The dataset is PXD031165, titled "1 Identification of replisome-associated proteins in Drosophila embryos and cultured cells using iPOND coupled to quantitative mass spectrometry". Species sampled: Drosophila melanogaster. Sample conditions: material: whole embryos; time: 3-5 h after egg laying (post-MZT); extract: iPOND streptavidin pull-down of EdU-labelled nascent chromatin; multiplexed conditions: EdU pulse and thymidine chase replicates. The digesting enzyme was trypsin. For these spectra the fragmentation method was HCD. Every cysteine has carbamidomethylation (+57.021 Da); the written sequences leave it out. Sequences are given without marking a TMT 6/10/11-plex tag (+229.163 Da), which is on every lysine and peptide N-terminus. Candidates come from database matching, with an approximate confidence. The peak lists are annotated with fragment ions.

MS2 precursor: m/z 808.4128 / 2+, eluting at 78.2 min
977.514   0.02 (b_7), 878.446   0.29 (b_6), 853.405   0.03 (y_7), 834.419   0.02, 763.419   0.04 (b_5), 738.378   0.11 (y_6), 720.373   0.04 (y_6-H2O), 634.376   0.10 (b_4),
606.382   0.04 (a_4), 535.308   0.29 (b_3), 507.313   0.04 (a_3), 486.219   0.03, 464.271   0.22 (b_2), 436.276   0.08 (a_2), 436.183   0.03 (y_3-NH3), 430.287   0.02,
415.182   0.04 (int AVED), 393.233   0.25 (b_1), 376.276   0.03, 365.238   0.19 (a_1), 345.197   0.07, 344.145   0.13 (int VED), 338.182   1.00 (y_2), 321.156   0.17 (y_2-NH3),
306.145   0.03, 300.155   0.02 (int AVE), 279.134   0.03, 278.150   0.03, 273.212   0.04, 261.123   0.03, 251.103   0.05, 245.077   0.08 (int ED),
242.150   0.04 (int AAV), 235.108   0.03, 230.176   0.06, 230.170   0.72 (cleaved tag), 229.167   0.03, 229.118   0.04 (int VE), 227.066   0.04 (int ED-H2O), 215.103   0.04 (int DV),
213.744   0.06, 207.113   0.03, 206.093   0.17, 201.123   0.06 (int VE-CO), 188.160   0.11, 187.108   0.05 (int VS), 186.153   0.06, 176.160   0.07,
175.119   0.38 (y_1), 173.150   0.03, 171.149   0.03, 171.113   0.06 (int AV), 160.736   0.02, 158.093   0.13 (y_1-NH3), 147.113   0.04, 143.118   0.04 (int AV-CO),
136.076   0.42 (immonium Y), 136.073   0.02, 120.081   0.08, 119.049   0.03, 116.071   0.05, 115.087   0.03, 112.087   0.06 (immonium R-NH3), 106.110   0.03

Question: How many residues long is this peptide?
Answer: 12 residues long.

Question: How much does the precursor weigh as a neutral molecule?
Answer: The m/z less the proton mass (1.00728), all multiplied by 2, is 1614.811 Da.

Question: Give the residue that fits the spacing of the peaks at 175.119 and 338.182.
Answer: Gap 163.063: tyrosine (Y), residue mass 163.063.

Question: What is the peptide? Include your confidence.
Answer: YAAVEDVVSDYR - 0.99

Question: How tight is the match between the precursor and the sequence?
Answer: The expected m/z is 808.4119, making the error +1.1 ppm.

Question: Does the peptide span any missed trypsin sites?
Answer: No.

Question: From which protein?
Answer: FI03643p (polybromo-RA, B7FNJ0), residues 597 to 608 (shared; other genes: 1).

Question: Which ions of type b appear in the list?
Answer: b1, b2, b3, b4, b5, b6 and b7.